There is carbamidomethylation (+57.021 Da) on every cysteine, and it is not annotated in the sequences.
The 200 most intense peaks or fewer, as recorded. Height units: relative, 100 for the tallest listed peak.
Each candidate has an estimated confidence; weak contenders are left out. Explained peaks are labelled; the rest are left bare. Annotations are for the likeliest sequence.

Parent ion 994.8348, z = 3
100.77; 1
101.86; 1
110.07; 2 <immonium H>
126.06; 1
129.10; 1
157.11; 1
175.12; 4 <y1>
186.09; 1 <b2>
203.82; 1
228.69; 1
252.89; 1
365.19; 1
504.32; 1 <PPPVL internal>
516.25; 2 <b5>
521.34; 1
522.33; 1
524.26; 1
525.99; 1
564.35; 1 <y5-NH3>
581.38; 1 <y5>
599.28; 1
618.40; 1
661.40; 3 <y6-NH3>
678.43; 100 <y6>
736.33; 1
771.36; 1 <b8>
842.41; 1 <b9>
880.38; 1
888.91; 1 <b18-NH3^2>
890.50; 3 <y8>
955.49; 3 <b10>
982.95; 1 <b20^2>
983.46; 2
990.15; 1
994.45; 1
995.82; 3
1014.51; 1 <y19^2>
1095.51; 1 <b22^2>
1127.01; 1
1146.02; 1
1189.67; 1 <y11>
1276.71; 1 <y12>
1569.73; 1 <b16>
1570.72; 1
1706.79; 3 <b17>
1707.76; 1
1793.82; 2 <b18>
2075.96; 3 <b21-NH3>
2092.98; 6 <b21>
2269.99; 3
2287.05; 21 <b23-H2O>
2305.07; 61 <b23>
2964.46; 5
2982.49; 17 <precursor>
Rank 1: NASSRPASAISGQNNNHSGNKPDPPPVLR
Assignment confidence: 0.90
PTMs: none
Cleavages seen: 14 of 28
Protein match: Ensconsin (MAP7, Q14244)
Position in protein: 34-62
Protein's organism: Homo sapiens
Precursor neutral mass: 2981.483 Da
Residues whose order the peaks leave open: N1-A2, S3-R5, P6-S8, S11-N16, G19-N20, P25-L28

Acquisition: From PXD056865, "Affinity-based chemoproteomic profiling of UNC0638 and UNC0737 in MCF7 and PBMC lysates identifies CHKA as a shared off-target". The sample comes from Homo sapiens. Affinity-based chemoproteomics was used to find protein targets of the G9a/GLP inhibitor UNC0638 and its inactive control UNC0737. A biotinylated UNC0638 analogue on streptavidin beads enriched binders from MCF7 or PBMC lysates pre-incubated with DMSO, UNC0638 or UNC0737 as competitors. Experimental condition: strain: MCF7; material: whole cell lysate; extract: affinity pull-down on immobilised UNC0965 (biotinylated UNC0638). The sample was digested using trypsin. The peptides were measured on Q Exactive. Peaks come from MaxQuant's processed lists, in which most multiply charged fragments are given as 1+.